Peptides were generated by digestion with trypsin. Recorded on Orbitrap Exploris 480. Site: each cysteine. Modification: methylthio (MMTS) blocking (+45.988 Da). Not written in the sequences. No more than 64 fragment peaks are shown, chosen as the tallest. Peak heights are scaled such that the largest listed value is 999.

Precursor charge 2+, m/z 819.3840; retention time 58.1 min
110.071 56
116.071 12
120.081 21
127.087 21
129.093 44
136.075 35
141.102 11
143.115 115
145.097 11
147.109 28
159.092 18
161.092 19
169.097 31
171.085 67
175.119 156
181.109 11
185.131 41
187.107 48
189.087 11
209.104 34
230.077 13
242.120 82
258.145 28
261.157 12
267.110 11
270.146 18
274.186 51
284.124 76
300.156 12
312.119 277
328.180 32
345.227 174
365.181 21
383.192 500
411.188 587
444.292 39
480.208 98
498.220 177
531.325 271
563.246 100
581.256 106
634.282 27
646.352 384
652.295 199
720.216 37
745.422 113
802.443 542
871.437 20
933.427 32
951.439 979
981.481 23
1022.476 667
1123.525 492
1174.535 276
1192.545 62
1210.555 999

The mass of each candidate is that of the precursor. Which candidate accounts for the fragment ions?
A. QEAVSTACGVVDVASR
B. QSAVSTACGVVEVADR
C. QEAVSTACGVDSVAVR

Best fit: C

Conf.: secure, 99%
Identified fragments:
mz,ion
161.09,internal ST-CO
169.10,internal VS-H2O
175.12,y1
187.11,internal VS
189.09,internal ST
258.15,internal AVS
274.19,y2
300.16,internal EAV
312.12,b3-NH3
345.23,y3
411.19,b4-NH3
444.29,y4
498.22,b5-NH3
531.33,y5
646.35,y6
745.42,y7
802.44,y8
933.43,y9-H2O
951.44,y9
1022.48,y10
1123.53,y11
1192.55,y12-H2O
1210.56,y12